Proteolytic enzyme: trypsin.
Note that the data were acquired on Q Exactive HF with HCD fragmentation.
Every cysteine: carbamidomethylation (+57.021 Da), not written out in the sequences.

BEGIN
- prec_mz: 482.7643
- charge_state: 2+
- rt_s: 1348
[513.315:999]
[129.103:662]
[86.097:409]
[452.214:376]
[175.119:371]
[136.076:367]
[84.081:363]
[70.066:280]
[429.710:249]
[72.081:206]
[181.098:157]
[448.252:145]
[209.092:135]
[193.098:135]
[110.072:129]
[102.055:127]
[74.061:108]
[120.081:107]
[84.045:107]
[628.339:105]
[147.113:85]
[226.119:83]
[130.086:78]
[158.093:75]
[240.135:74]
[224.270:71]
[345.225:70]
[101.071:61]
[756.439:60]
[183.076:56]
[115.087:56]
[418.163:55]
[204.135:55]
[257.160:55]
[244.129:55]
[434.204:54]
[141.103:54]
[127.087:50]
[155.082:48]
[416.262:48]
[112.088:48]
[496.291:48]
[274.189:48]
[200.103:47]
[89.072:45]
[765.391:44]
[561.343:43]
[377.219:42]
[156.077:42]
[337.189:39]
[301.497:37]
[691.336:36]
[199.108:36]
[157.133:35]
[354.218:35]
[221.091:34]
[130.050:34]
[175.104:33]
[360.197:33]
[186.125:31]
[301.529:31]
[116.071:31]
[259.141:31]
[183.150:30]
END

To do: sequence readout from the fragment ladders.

In neutral form, the 2+ precursor at m/z 482.7643 has a mass of 963.514 Da.

Beginning at water plus a proton (19.018), read the y ions from the C-terminus:
y1 175.119: +156.101 = R
y2 274.189: +99.070 = V
y3 345.225: +71.036 = A
y4 416.262: +71.037 = A
y5 513.315: +97.053 = P
y6 628.339: +115.024 = D
y7 756.439: +128.100 = K
What is left from the last y ion to MH+: 208.08 = maybe A + H; order not shown

b ions, from the N-terminus, starting at a proton (1.007):
b2 209.092: +208.085 = maybe A + H; order not shown
b3 337.189: +128.097 = K
b4 452.214: +115.025 = D
b? 691.336: +239.122 = a gap that this step does not resolve
Difference between MH+ less water and the last b ion: 255.17 = maybe R + V; order not shown

Reading, N- to C-terminus: (208.085 Da)KDPAAVR (unresolved stretches are given as masses).

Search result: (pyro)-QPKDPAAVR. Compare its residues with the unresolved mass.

(pyro)-QP accounts for the 208.085 gap (calc. 208.085).
Calculated mass 963.514 Da; observed 963.514 Da.

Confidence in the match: confident
Assigned peaks:
- immonium P, 70.066
- immonium V, 72.081
- a1, 84.045
- immonium K-17, 84.081
- immonium Q, 101.071
- immonium R-17, 112.088
- y1-17, 158.093
- y1, 175.119
- a2, 181.098
- b2, 209.092
- internal-PAA, 240.135
- internal-KD, 244.129
- y5(2+), 257.160
- y2, 274.189
- b3, 337.189
- y3, 345.225
- y4, 416.262
- b4-18, 434.204
- b4, 452.214
- y5-17, 496.291
- y5, 513.315
- y6, 628.339
- b7, 691.336
- y7, 756.439